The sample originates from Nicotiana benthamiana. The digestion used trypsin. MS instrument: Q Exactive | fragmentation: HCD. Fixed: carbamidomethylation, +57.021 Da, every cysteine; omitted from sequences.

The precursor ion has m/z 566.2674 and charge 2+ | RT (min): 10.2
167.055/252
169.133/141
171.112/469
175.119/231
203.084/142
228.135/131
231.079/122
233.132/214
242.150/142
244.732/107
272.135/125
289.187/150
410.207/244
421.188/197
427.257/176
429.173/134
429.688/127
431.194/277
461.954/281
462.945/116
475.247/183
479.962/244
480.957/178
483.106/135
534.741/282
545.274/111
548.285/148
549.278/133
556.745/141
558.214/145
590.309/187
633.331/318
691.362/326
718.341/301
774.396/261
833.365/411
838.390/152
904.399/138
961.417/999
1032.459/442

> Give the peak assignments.
289.187 (y3 +AAK), 475.247 (y5 +AD), 718.341 (y7 +NE), 833.365 (y8 +D), 904.399 (y9 +A), 961.417 (y10 +G), 1032.459 (y11 +A), 171.112 (b2 +VA), 228.135 (b3 +G)

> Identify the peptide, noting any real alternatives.
1. VAGADNEADAAK, probability 99%

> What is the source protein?
Arginine biosynthesis bifunctional protein ArgJ, chloroplastic (LOC104219972, A0A1U7VVQ4, Nicotiana sylvestris), residues 349 to 360 (other genes whose proteins hold it: 1).